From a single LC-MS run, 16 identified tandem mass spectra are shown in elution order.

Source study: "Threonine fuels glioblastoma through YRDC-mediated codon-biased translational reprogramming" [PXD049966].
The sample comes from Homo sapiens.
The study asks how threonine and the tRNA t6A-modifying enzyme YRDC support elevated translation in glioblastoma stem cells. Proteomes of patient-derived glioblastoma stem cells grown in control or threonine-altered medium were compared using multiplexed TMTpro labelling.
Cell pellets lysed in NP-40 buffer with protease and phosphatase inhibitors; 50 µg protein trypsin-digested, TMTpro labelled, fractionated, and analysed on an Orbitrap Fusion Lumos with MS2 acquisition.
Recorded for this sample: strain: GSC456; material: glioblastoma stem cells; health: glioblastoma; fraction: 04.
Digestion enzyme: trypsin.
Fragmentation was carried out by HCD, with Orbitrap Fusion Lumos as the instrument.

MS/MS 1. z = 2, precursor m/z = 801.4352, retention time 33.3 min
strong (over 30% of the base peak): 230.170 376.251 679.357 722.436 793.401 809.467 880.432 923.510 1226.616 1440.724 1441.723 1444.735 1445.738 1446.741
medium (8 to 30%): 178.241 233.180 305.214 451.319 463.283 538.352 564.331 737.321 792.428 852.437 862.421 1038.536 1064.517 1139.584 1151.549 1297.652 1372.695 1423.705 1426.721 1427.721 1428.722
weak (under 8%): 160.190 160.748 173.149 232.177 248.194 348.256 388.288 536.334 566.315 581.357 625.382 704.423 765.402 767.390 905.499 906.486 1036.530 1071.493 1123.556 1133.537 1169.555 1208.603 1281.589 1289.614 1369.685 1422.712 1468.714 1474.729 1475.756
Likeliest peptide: [TMTpro]-ASTDNSPSSK[TMTpro] (prob. 99%)
PTMs: a TMTpro tag on the N-terminus and a TMTpro tag on K10 | Elemental formula: C54[13C]14H114N14[15N]4O25 | Matched intensity: 52% | Cleavages seen: 9 of 9 | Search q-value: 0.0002 | Stretches of unproven order: none
Matched peaks: 722.436 -> y4; 880.432 -> b6; 679.357 -> b4; 376.251 -> b1; 923.510 -> y6; 809.467 -> y5; 1226.616 -> y9; 793.401 -> b5; 792.428 -> prec-H2O 2+; 451.319 -> y1; 538.352 -> y2; 852.437 -> a6; 305.214 -> tag ion; 463.283 -> b2; 1038.536 -> y7; 1139.584 -> y8; 1064.517 -> b8; 862.421 -> b6-H2O; 1151.549 -> b9; 564.331 -> b3; 625.382 -> y3; 348.256 -> a1; 1133.537 -> b9-H2O; 704.423 -> y4-H2O; 906.486 -> y6-NH3; 536.334 -> a3; 1208.603 -> y9-H2O; 765.402 -> a5; 905.499 -> y6-H2O; 1123.556 -> a9

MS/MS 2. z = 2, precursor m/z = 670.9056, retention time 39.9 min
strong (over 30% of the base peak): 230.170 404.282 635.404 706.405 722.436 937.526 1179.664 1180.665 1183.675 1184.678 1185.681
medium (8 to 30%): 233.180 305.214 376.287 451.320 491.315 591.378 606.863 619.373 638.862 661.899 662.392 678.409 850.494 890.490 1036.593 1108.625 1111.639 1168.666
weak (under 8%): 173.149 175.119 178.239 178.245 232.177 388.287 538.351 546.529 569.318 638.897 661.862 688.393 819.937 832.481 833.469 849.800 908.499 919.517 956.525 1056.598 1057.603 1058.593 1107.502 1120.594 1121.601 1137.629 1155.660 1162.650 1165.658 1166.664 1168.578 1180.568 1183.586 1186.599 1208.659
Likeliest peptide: [TMTpro]-VSQSPSK[TMTpro] (prob. 99%)
PTMs: a TMTpro tag on the N-terminus and a TMTpro tag on K7 | Elemental formula: C46[13C]14H103N11[15N]4O18 | Matched intensity: 45% | Cleavages seen: 6 of 6 | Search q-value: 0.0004 | Stretches of unproven order: none
Matched peaks: 635.404 -> y3; 937.526 -> y6; 404.282 -> b1; 706.405 -> b4; 722.436 -> y4; 619.373 -> b3; 376.287 -> a1; 305.214 -> tag ion; 451.320 -> y1; 491.315 -> b2; 661.899 -> prec-H2O 2+; 890.490 -> b6; 678.409 -> a4; 662.392 -> prec-NH3 2+; 850.494 -> y5; 591.378 -> a3; 919.517 -> y6-H2O; 688.393 -> b4-H2O; 833.469 -> y5-NH3; 538.351 -> y2; 832.481 -> y5-H2O

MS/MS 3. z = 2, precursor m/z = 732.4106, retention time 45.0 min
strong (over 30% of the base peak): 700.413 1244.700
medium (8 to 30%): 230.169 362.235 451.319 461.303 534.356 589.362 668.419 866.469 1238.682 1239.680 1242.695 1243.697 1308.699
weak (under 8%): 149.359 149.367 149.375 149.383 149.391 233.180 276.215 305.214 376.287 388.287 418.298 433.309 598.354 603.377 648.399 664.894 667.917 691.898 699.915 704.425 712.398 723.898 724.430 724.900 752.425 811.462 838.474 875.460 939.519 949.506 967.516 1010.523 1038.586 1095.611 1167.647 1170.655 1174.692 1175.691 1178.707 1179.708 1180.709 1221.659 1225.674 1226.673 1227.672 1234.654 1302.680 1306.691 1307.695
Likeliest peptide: [TMTpro]-GVQYNM[Oxidation]K[TMTpro] (prob. 90%)
PTMs: a TMTpro tag on the N-terminus, oxidation on M6 and a TMTpro tag on K7 | Elemental formula: C52[13C]14H108N12[15N]4O18S | Matched intensity: 46% | Cleavages seen: 6 of 6 | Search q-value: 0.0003 | Stretches of unproven order: none
Matched peaks: 700.413 -> prec-CH4SO 2+; 589.362 -> b3; 866.469 -> b5; 461.303 -> b2; 451.319 -> y1; 362.235 -> b1; 534.356 -> y2-CH4SO; 648.399 -> y3-CH4SO; 305.214 -> tag ion; 752.425 -> b4; 811.462 -> y4-CH4SO; 433.309 -> a2; 724.430 -> a4; 838.474 -> a5; 949.506 -> b6-CH4SO; 939.519 -> y5-CH4SO; 875.460 -> y4; 598.354 -> y2; 712.398 -> y3; 723.898 -> prec-NH3 2+; 1038.586 -> y6-CH4SO

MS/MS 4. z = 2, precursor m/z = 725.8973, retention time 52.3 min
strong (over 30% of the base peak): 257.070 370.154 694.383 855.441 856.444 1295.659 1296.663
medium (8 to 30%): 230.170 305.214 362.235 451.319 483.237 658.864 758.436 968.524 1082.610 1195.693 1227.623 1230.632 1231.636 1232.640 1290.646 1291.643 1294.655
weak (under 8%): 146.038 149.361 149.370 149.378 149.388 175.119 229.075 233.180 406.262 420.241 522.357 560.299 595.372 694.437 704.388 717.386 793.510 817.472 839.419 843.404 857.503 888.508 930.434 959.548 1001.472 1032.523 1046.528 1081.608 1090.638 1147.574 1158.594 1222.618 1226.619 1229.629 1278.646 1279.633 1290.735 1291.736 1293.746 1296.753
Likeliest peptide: [TMTpro]-TFC[Carbamidomethyl]ESAK[TMTpro] (prob. 90%)
PTMs: a TMTpro tag on the N-terminus, carbamidomethylation on C3 and a TMTpro tag on K7 | Elemental formula: C51[13C]14H105N11[15N]4O19S | Matched intensity: 4% | Cleavages seen: 3 of 6 | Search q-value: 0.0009 | Stretches of unproven order: F2-S5
Matched peaks: 305.214 -> tag ion; 451.319 -> y1; 406.262 -> b1; 717.386 -> prec-NH3 2+; 522.357 -> y2

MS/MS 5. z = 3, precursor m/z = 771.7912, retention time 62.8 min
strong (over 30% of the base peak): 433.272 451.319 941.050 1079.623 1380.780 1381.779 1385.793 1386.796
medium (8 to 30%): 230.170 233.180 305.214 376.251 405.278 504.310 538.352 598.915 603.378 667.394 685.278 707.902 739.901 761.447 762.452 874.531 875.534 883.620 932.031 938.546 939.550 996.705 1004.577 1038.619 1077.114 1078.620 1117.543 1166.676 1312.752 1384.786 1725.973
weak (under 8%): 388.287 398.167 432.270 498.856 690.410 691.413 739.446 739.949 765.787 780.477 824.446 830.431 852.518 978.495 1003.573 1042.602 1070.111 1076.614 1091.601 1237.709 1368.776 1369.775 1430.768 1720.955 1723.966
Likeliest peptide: [TMTpro]-QPGNETADTVLK[TMTpro]K[TMTpro] (prob. 99%)
PTMs: a TMTpro tag on the N-terminus, a TMTpro tag on K12 and a TMTpro tag on K13 | Elemental formula: C83[13C]21H176N20[15N]6O31 | Matched intensity: 32% | Cleavages seen: 6 of 12 | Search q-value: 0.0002 | Stretches of unproven order: P2-E5, T6-D8, T9-V10
Matched peaks: 433.272 -> b1; 941.050 -> y12 2+; 451.319 -> y1; 305.214 -> tag ion; 405.278 -> a1; 598.915 -> y5 2+; 996.705 -> y3; 883.620 -> y2; 1117.543 -> b8; 932.031 -> b12 2+; 498.856 -> y3 2+; 830.431 -> b5; 398.167 -> int. PGNE; 765.787 -> prec-H2O 3+

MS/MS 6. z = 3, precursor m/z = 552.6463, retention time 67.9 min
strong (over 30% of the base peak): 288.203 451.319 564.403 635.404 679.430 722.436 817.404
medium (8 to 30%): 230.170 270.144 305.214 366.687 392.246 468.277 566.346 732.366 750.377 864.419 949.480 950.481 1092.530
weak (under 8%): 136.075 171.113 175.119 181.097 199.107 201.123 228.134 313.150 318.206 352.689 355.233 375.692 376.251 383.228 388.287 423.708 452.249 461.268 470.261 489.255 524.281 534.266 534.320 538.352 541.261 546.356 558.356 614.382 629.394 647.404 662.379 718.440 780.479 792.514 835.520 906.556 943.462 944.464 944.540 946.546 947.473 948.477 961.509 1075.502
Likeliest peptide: [TMTpro]-SC[Carbamidomethyl]PTNLDIK[TMTpro] (prob. 99%)
PTMs: a TMTpro tag on the N-terminus, carbamidomethylation on C2 and a TMTpro tag on K9 | Elemental formula: C59[13C]14H124N14[15N]4O22S | Matched intensity: 40% | Cleavages seen: 6 of 8 | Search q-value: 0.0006 | Stretches of unproven order: C2-T4
Matched peaks: 451.319 -> y1; 679.430 -> y3; 564.403 -> y2; 864.419 -> b5; 750.377 -> b4; 732.366 -> b4-H2O; 305.214 -> tag ion; 392.246 -> b1; 1092.530 -> b7; 792.514 -> y4; 906.556 -> y5; 524.281 -> a2; 534.266 -> b2-H2O; 1075.502 -> b7-NH3; 313.150 -> int. PTN; 541.261 -> int. PTNLD

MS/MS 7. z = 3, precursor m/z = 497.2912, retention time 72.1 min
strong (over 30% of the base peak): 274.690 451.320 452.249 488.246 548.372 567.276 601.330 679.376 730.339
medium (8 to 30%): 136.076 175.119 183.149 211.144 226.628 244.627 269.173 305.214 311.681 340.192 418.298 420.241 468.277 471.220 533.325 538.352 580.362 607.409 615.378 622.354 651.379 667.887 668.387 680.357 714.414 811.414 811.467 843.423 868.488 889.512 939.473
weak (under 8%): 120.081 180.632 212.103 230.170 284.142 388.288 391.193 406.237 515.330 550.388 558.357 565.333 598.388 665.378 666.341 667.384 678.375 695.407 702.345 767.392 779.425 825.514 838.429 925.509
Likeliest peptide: [TMTpro]-DM[Oxidation]YLVPK[TMTpro] (prob. 99%)
PTMs: a TMTpro tag on the N-terminus, oxidation on M2 and a TMTpro tag on K7 | Elemental formula: C56[13C]14H114N10[15N]4O18S | Matched intensity: 34% | Cleavages seen: 6 of 6 | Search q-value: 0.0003 | Stretches of unproven order: none
Matched peaks: 451.320 -> y1; 548.372 -> y2; 730.339 -> b3; 567.276 -> b2; 274.690 -> y2 2+; 136.076 -> imm. Y; 843.423 -> b4; 305.214 -> tag ion; 420.241 -> b1; 702.345 -> a3; 779.425 -> b4-CH4SO; 666.341 -> b3-CH4SO

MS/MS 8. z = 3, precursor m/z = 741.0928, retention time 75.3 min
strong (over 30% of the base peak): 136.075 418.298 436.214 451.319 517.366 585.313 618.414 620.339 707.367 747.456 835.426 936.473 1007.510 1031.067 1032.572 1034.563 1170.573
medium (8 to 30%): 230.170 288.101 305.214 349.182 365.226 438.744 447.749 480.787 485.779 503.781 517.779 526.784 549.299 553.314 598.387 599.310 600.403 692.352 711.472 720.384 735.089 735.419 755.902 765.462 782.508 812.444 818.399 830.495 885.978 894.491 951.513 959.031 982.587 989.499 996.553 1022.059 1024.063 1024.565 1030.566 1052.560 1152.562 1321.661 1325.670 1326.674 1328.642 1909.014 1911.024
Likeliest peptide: [TMTpro]-NGTDK[TMTpro]DAEALFK[TMTpro] (prob. 99%)
PTMs: a TMTpro tag on the N-terminus, a TMTpro tag on K5 and a TMTpro tag on K12 | Elemental formula: C80[13C]21H164N18[15N]6O30 | Matched intensity: 19% | Cleavages seen: 6 of 11 | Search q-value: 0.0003 | Stretches of unproven order: N1-D4, K5-D6, A7-E8
Matched peaks: 620.339 -> b6 2+; 451.319 -> y1; 598.387 -> y2; 812.444 -> b10 2+; 755.902 -> b9 2+; 982.587 -> y6; 720.384 -> b8 2+; 692.352 -> b4; 305.214 -> tag ion; 782.508 -> y4; 735.419 -> prec-NH3 3+; 711.472 -> y3; 765.462 -> y8 2+; 885.978 -> b11 2+; 735.089 -> prec-H2O 3+

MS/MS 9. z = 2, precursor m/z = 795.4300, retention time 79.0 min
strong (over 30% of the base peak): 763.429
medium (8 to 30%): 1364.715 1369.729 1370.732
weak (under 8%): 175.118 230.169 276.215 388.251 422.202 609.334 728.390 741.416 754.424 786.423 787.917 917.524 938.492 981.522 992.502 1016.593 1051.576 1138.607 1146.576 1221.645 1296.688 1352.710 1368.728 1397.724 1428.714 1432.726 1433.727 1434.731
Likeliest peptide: [TMTpro]-M[Oxidation]SLSLEVATYR (prob. 90%)
PTMs: a TMTpro tag on the N-terminus and oxidation on M1 | Elemental formula: C63[13C]7H117N15[15N]2O22S | Matched intensity: 62% | Cleavages seen: 5 of 10 | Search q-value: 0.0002 | Stretches of unproven order: S4-E6, V7-Y10
Matched peaks: 763.429 -> prec-CH4SO 2+; 1138.607 -> y10; 609.334 -> y5; 1051.576 -> y9; 917.524 -> b6-CH4SO; 175.118 -> y1; 938.492 -> y8; 981.522 -> b6; 1016.593 -> b7-CH4SO; 786.423 -> prec-H2O 2+; 422.202 -> y3-NH3; 1397.724 -> b10-H2O

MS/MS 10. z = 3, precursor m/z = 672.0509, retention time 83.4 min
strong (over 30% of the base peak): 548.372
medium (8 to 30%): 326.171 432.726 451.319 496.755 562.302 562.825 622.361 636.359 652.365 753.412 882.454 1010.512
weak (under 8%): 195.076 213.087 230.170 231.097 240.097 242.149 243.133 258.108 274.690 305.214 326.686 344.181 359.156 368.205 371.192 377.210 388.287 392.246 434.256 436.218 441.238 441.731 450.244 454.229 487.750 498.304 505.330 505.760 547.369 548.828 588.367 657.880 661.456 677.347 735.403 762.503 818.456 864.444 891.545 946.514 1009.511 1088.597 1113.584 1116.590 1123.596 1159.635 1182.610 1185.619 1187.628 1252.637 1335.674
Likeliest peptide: [TMTpro]-SIM[Oxidation]TEQLETIPK[TMTpro] (prob. 99%)
PTMs: a TMTpro tag on the N-terminus, oxidation on M3 and a TMTpro tag on K12 | Elemental formula: C76[13C]14H154N16[15N]4O28S | Matched intensity: 62% | Cleavages seen: 11 of 11 | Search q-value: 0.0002 | Stretches of unproven order: none
Matched peaks: 548.372 -> y2; 1010.512 -> b6; 882.454 -> b5; 652.365 -> b3; 622.361 -> y8-H2O 2+; 451.319 -> y1; 753.412 -> b4; 326.171 -> int. LET-H2O; 274.690 -> y2 2+; 1335.674 -> b9-H2O; 505.330 -> b2; 213.087 -> int. TE-H2O; 1123.596 -> b7; 305.214 -> tag ion; 946.514 -> b6-CH4SO; 359.156 -> int. TEQ; 762.503 -> y4; 661.456 -> y3; 231.097 -> int. TE; 818.456 -> b5-CH4SO; 243.133 -> int. LE; 735.403 -> b4-H2O; 258.108 -> int. EQ; 891.545 -> y5; 344.181 -> int. LET; 392.246 -> b1; 864.444 -> b5-H2O; 1252.637 -> b8; 371.192 -> int. EQL; 588.367 -> b3-CH4SO; 240.097 -> int. EQ-H2O; 242.149 -> int. QL

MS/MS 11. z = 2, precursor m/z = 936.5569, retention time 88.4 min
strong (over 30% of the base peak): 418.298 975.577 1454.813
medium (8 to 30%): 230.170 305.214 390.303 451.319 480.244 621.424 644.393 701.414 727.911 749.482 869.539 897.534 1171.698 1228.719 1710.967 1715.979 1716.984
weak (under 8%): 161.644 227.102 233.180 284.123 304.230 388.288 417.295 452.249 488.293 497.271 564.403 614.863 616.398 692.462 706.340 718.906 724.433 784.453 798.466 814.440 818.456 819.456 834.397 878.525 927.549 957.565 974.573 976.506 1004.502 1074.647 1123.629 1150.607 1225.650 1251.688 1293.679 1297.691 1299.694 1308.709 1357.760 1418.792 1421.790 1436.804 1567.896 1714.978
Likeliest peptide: [TMTpro]-LPEGPVPEGAGLK[TMTpro] (prob. 99%)
PTMs: a TMTpro tag on the N-terminus and a TMTpro tag on K13 | Elemental formula: C73[13C]14H144N16[15N]4O24 | Matched intensity: 83% | Cleavages seen: 12 of 12 | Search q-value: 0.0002 | Stretches of unproven order: none
Matched peaks: 418.298 -> b1; 975.577 -> y7; 1454.813 -> y12; 897.534 -> b6; 390.303 -> a1; 451.319 -> y1; 1228.719 -> y10; 749.482 -> y5; 727.911 -> y12 2+; 305.214 -> tag ion; 621.424 -> y3; 644.393 -> b3; 1171.698 -> y9; 480.244 -> int. PEGPV; 869.539 -> a6; 701.414 -> b4; 488.293 -> y7 2+; 692.462 -> y4; 564.403 -> y2; 927.549 -> prec-H2O 2+; 284.123 -> int. PEG; 1357.760 -> y11; 1123.629 -> b8; 1436.804 -> y12-H2O; 957.565 -> y7-H2O; 1251.688 -> b10; 227.102 -> int. PE; 878.525 -> y6; 1421.790 -> b12; 798.466 -> b5; 616.398 -> a3; 718.906 -> y12-H2O 2+; 1308.709 -> b11; 1074.647 -> y8; 614.863 -> y10 2+

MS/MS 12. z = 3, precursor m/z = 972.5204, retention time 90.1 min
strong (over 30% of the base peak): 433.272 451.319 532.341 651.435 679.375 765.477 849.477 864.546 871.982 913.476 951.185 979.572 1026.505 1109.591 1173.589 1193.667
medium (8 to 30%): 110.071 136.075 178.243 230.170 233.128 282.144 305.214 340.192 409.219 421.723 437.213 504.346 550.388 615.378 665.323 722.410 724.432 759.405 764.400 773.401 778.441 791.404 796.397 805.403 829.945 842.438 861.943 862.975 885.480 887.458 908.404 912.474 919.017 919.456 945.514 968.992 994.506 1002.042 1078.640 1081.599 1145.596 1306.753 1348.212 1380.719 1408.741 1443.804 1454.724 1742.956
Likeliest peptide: [TMTpro]-QVM[Oxidation]YAPYPTTHIDVDVNTVK[TMTpro] (prob. 99%)
PTMs: a TMTpro tag on the N-terminus, oxidation on M3 and a TMTpro tag on K20 | Elemental formula: C119[13C]14H209N27[15N]4O39S | Matched intensity: 78% | Cleavages seen: 16 of 19 | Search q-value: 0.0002 | Stretches of unproven order: P6-Y7, P8-T10
Matched peaks: 451.319 -> y1; 913.476 -> b5; 849.477 -> b5-CH4SO; 1193.667 -> y8; 765.477 -> y4; 951.185 -> prec-CH4SO 3+; 1173.589 -> b7; 979.572 -> y6; 1109.591 -> b7-CH4SO; 433.272 -> b1; 864.546 -> y5; 871.982 -> y13 2+; 1026.505 -> b15 2+; 651.435 -> y3; 532.341 -> b2; 679.375 -> b3; 842.438 -> b4; 919.456 -> b13 2+; 550.388 -> y2; 1306.753 -> y9; 1078.640 -> y7; 778.441 -> b4-CH4SO; 110.071 -> imm. H; 805.403 -> b11 2+; 796.397 -> b11-H2O 2+; 615.378 -> b3-CH4SO; 504.346 -> a2; 1002.042 -> y15 2+; 305.214 -> tag ion; 722.410 -> y10 2+; 1742.956 -> y13; 1443.804 -> y10; 437.213 -> int. PTTH; 968.992 -> b14 2+; 136.075 -> imm. Y; 1408.741 -> b10-CH4SO; 1145.596 -> a7; 885.480 -> a5; 665.323 -> int. PTTHID; 861.943 -> b12 2+; 862.975 -> y13-H2O 2+; 1454.724 -> b10-H2O

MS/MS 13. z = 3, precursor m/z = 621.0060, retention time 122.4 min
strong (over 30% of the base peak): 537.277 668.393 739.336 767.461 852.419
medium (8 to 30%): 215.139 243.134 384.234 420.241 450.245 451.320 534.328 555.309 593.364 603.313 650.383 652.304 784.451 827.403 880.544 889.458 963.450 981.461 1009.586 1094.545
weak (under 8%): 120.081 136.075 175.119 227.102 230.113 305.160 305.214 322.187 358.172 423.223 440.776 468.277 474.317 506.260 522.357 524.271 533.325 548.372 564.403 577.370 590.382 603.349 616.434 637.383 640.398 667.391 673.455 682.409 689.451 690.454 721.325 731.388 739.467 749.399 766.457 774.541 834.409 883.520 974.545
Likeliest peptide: [TMTpro]-YSLVLELSDSGAFR (prob. 99%)
PTMs: a TMTpro tag on the N-terminus | Elemental formula: C78[13C]7H134N18[15N]2O26 | Matched intensity: 72% | Cleavages seen: 12 of 13 | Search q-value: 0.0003 | Stretches of unproven order: G11-A12
Matched peaks: 767.461 -> b4; 668.393 -> b3; 739.336 -> y7; 537.277 -> y5; 852.419 -> y8; 981.461 -> y9; 652.304 -> y6; 1009.586 -> b6; 880.544 -> b5; 555.309 -> b2; 243.134 -> int. LE; 1094.545 -> y10; 450.245 -> y4; 215.139 -> int. LE-CO; 963.450 -> y9-H2O; 650.383 -> b3-H2O; 175.119 -> y1; 120.081 -> imm. F; 468.277 -> b1; 640.398 -> a3; 305.160 -> y2-NH3; 739.467 -> a4; 721.325 -> y7-H2O; 305.214 -> tag ion; 322.187 -> y2; 136.075 -> imm. Y; 834.409 -> y8-H2O

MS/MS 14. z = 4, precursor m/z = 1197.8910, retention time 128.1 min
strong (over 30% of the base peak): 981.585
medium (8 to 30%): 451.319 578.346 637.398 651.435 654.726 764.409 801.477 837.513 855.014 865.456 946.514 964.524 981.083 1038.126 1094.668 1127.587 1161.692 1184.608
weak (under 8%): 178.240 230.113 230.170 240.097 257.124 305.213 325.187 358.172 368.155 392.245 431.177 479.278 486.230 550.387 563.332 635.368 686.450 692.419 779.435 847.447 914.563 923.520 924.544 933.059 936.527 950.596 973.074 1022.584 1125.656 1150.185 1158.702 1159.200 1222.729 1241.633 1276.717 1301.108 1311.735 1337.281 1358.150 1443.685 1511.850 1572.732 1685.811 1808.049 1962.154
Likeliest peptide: [TMTpro]-SSVGETVYGGSDELSDDITQQQLLPGVK[TMTpro]DPNLWTVK[TMTpro] (prob. 99%)
PTMs: a TMTpro tag on the N-terminus, a TMTpro tag on K28 and a TMTpro tag on K36 | Elemental formula: C193[13C]21H342N46[15N]6O70 | Matched intensity: 86% | Cleavages seen: 28 of 35 | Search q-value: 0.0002 | Stretches of unproven order: S11-D12, S15-I18, T19-Q20, G26-V27, P30-N31
Matched peaks: 981.585 -> y12 2+; 1127.587 -> b8; 964.524 -> b7; 801.477 -> int. PGVK[TMTpro]D; 1161.692 -> y7; 1038.126 -> y13 2+; 451.319 -> y1; 651.435 -> y3; 837.513 -> y4; 865.456 -> b6; 578.346 -> b3; 654.726 -> y12 3+; 855.014 -> y9 2+; 946.514 -> b7-H2O; 764.409 -> b5; 1094.668 -> y14 2+; 1184.608 -> b9; 550.387 -> y2; 924.544 -> y11-NH3 2+; 1159.200 -> y15 2+ 13C; 1572.732 -> b13; 635.368 -> b4; 1685.811 -> b14; 1276.717 -> y8; 933.059 -> y11 2+; 1443.685 -> b12; 847.447 -> b6-H2O; 973.074 -> y12-NH3 2+; 1222.729 -> y16 2+; 1241.633 -> b10; 1337.281 -> y18 2+; 686.450 -> int. PGVK[TMTpro]; 479.278 -> b2; 1962.154 -> y12; 392.245 -> b1; 1158.702 -> y15 2+; 1150.185 -> y15-NH3 2+; 692.419 -> y13 3+; 305.213 -> tag ion; 257.124 -> int. QQ; 486.230 -> int. TQQQ; 936.527 -> a7; 358.172 -> int. TQQ; 950.596 -> y5; 325.187 -> int. PNL; 230.113 -> int. TQ; 431.177 -> int. LSDD

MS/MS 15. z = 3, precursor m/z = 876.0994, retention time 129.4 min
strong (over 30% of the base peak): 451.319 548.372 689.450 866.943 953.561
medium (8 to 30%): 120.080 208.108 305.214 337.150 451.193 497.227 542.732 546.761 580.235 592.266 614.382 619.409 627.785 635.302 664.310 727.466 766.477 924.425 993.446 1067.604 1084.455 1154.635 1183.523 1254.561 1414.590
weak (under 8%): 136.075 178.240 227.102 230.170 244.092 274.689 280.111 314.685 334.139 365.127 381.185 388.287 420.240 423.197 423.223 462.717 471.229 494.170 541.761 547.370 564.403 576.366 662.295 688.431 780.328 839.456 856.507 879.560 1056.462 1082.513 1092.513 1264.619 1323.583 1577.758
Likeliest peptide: [TMTpro]-DEDPYC[Carbamidomethyl]VAC[Carbamidomethyl]FGELFAPK[TMTpro] (prob. 99%)
PTMs: a TMTpro tag on the N-terminus, carbamidomethylation on C6, carbamidomethylation on C9 and a TMTpro tag on K17 | Elemental formula: C106[13C]14H178N22[15N]4O35S2 | Matched intensity: 47% | Cleavages seen: 12 of 16 | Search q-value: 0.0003 | Stretches of unproven order: E2-D3, P4-Y5, F10-E12
Matched peaks: 548.372 -> y2; 451.319 -> y1; 664.310 -> b3; 1254.561 -> b8; 619.409 -> y3; 924.425 -> b5; 1084.455 -> b6; 1183.523 -> b7; 766.477 -> y4; 120.080 -> imm. F; 1414.590 -> b9; 305.214 -> tag ion; 365.127 -> int. C[Carbamidomethyl]FG; 334.139 -> int. FGE; 136.075 -> imm. Y; 494.170 -> int. C[Carbamidomethyl]FGE; 274.689 -> y2 2+; 879.560 -> y5; 420.240 -> b1; 1056.462 -> a6

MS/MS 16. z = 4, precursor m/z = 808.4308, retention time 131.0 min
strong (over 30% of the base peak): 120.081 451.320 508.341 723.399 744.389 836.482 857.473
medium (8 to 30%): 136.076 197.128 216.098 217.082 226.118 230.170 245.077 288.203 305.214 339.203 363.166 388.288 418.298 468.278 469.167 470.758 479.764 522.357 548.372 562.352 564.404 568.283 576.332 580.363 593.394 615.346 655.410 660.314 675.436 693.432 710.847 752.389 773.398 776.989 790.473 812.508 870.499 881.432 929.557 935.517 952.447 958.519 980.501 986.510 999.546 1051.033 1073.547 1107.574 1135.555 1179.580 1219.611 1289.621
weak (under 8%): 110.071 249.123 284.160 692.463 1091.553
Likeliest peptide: [TMTpro]-NFGEEVDDESLK[TMTpro]ELFSQFGK[TMTpro] (prob. 99%)
PTMs: a TMTpro tag on the N-terminus, a TMTpro tag on K12 and a TMTpro tag on K20 | Elemental formula: C127[13C]21H227N27[15N]6O46 | Matched intensity: 29% | Cleavages seen: 10 of 19 | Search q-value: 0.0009 | Stretches of unproven order: N1-E4, D7-K12, S16-Q17
Matched peaks: 451.320 -> y1; 120.081 -> imm. F; 508.341 -> y2; 881.432 -> b5; 655.410 -> y3; 305.214 -> tag ion; 363.166 -> int. FSQ; 1051.033 -> b13 2+; 980.501 -> b6; 752.389 -> b4; 870.499 -> y5; 1107.574 -> b14 2+; 986.510 -> b12 2+; 675.436 -> int. LK[TMTpro]E